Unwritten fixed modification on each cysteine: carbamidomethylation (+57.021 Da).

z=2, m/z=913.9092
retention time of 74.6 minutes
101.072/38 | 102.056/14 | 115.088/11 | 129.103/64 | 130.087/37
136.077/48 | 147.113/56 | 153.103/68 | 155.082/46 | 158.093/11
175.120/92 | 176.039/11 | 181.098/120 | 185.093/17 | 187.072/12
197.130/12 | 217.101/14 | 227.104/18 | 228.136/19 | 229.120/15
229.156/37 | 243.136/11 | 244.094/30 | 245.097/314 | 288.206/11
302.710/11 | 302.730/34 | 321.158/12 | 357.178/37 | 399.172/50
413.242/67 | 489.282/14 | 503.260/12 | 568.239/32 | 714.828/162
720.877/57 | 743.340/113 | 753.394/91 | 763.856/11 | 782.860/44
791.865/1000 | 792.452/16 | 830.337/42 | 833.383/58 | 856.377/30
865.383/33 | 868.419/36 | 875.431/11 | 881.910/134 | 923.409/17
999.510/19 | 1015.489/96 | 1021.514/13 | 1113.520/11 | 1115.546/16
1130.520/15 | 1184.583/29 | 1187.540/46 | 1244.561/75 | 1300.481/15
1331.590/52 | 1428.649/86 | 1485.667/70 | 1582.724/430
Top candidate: PM[+15.9949]PGPSGGDFDTYSNIR (confident)
Calculated mass: 1825.7941 Da
Mass error: +5.3 ppm
Bond coverage: 14 of 16
Protein match: Mucin-5B (MUC5B, Q9HC84)
Identified fragments: 175.120 (y1); 288.206 (y2); 489.282 (y4); 753.394 (y6); 868.419 (y7); 1015.489 (y8); 1130.520 (y9); 1187.540 (y10); 1244.561 (y11); 1331.590 (y12); 1428.649 (y13); 714.828 (y13^2+); 1485.667 (y14); 743.340 (y14^2+); 1582.724 (y15); 791.865 (y15^2+); 865.383 (y16^2+); 245.097 (b2); 399.172 (b4); 158.093 (y1-NH3); 782.860 (y15-H2O^2+); 833.383 (y16-CH4SO^2+); 856.377 (y16-H2O^2+); 181.098 (b2-CH4SO); 217.101 (a2); 881.910 (precursor-CH4SO^2+); 155.082 (int. PG); 185.093 (int. PS); 228.136 (int. NI); 136.077 (Y immonium)

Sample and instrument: Sample source (organism): Homo sapiens. Fragmented by HCD.